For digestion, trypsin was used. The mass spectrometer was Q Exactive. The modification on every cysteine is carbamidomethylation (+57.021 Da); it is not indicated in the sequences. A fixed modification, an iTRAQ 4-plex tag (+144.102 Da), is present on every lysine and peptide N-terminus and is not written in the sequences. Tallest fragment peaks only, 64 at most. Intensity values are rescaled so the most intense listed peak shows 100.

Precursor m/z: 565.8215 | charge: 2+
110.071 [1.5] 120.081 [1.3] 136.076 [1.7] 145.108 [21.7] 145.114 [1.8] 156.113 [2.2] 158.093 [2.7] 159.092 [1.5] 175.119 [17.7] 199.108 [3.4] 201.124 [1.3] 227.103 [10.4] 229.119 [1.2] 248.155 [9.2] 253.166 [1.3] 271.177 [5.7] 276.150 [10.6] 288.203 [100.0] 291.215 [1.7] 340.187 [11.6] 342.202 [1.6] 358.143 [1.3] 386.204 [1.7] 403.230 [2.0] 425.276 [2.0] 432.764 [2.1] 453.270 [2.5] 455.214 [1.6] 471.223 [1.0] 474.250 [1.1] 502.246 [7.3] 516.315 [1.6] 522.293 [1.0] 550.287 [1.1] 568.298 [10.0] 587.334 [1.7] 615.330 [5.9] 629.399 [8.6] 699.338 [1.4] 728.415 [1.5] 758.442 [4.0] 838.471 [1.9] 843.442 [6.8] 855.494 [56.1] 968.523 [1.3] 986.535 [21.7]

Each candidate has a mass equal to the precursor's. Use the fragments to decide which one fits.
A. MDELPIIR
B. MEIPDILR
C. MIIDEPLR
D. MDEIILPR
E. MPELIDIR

E, namely MPELIDIR. b and y ions with a match: 5 for A, 7 for B, 5 for C, 3 for D and 12 for E.

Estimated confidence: confident
Labelled peaks: 145.108 -> cleaved tag, 158.093 -> y1-NH3, 175.119 -> y1, 199.108 -> int PE-CO, 201.124 -> int ID-CO, 227.103 -> int PE, 229.119 -> int ID, 248.155 -> a1, 271.177 -> y2-NH3, 276.150 -> b1, 288.203 -> y2, 340.187 -> int PEL, 342.202 -> int LID, 386.204 -> y3-NH3, 403.230 -> y3, 453.270 -> int PELI, 474.250 -> a3, 502.246 -> b3, 516.315 -> y4, 568.298 -> int PELID, 587.334 -> a4, 615.330 -> b4, 629.399 -> y5, 728.415 -> b5, 758.442 -> y6, 838.471 -> y7-NH3, 843.442 -> b6, 855.494 -> y7